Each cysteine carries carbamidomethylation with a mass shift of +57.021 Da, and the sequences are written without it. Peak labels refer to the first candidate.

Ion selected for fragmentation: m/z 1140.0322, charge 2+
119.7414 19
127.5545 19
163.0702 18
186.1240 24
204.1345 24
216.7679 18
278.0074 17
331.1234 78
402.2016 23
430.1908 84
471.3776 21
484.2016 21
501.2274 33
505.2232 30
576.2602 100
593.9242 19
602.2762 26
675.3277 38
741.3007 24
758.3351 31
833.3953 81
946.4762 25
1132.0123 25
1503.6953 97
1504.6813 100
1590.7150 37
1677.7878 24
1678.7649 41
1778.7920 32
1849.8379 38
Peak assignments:
ion	m/z
y2	204.1345
y5	505.2232
y6	576.2602
y7	675.3277
y9	833.3953
y10	946.4762
y17	1677.7878
b3	331.1234
b4	430.1908
b5	501.2274
b6	602.2762
y2-H2O	186.1240
b5-NH3	484.2016
b8-H2O	758.3351
Ranking:
* TDNVATSSPETTEISAVADAN(deam)GK (99%)
Monoisotopic mass: 2278.0448 Da
Precursor error: +2.2 ppm
Stretches of unproven order: T1-N3, S7-E13, S15-A16, D19-N21, G22-K23

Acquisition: Sampled organism(s): Homo sapiens. Sample details: material: colorectal tissue, microdissected cells (FFPE); clinical group: normal mucosa. Enzyme: trypsin. Tandem mass spectra were obtained by HCD.